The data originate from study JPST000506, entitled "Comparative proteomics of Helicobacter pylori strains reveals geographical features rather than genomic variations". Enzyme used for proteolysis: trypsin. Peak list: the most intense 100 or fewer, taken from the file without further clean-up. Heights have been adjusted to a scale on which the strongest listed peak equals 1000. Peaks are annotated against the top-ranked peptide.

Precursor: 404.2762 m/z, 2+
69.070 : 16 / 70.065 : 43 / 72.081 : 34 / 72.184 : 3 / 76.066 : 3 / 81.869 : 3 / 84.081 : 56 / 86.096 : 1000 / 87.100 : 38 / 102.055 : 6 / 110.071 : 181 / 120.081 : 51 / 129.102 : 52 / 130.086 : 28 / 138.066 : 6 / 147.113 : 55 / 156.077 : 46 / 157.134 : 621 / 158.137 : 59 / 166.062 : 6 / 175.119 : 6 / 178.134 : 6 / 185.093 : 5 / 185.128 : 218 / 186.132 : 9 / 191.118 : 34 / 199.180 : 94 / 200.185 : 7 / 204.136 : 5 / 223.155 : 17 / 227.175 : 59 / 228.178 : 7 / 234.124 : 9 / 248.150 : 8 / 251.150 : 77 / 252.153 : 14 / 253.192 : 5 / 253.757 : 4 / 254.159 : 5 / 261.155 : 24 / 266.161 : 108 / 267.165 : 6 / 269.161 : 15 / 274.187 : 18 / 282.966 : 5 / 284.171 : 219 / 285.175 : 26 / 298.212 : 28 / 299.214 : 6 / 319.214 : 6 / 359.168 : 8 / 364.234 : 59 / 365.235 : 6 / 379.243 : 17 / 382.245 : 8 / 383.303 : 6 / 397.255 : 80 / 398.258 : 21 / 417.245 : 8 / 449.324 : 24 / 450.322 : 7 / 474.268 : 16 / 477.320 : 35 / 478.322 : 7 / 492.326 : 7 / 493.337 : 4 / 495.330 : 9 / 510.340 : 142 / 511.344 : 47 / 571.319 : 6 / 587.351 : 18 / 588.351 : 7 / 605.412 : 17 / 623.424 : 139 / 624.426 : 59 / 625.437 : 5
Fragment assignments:
147.11	y1
284.17	y2
397.26	y3
510.34	y4
623.42	y5
185.13	b2
298.21	b3
129.10	y1-H2O
130.09	y1-NH3
266.16	y2-H2O
379.24	y3-H2O
492.33	y4-H2O
157.13	a2
199.18	int. LI-CO
223.16	int. LH-CO
227.18	int. LI
251.15	int. LH
364.23	int. LLH
477.32	int. ILLH
84.08	imm. K-NH3
86.10	imm. L/I
110.07	imm. H
87.10	imm. L/I isotope
158.14	a2 isotope
186.13	b2 isotope
200.19	int. LI-CO isotope
228.18	int. LI isotope
252.15	int. LH isotope
267.17	y2-H2O isotope
285.18	y2 isotope
299.21	b3 isotope
365.24	int. LLH isotope
398.26	y3 isotope
478.32	int. ILLH isotope
511.34	y4 isotope
624.43	y5 isotope
Proposed peptide: ALILLHK (60%); else ALLIIHK (35%)
Neutral mass: 806.538 Da
Probably mixed in: RSDIVKPSELAGVGGK, 4+, precursor 403.98. Ions: y2 204.14, y3 261.16, b3 359.17, y5 417.25, b5 571.32